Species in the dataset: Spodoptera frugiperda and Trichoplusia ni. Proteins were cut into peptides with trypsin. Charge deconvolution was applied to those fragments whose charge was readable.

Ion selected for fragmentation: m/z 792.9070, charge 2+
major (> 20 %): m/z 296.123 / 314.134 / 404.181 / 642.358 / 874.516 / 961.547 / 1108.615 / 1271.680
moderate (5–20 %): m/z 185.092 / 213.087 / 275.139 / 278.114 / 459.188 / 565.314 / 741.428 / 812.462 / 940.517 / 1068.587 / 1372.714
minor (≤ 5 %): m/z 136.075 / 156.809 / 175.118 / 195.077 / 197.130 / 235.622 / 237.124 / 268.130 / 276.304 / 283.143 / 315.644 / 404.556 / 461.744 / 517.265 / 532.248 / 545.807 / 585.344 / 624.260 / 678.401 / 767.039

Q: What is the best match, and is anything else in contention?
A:
#1 DPTYFSPVLNYLR 0.99

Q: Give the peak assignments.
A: y1 175.118; y4 565.314; y5 678.401; y7 874.516; y8 961.547; y9 1108.615; y10 1271.680; y11 1372.714; b2 213.087; b3 314.134; b5 624.260; y9-H2O^2 545.807; b2-H2O 195.077; b3-H2O 296.123; b4-H2O 459.188; a2 185.092; PV internal 197.130; NY internal 278.114; imm(Y) 136.075

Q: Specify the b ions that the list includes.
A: b2, b3 and b5.

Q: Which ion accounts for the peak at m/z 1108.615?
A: Ion: y9. m/z: 1108.615. Corresponds to the last 9 residues (FSPVLNYLR), charge 1+.

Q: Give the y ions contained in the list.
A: y1, y4, y5, y7, y8, y9, y10 and y11.

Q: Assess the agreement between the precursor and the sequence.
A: Calculation gives m/z 792.9065, hence an error of +0.7 ppm.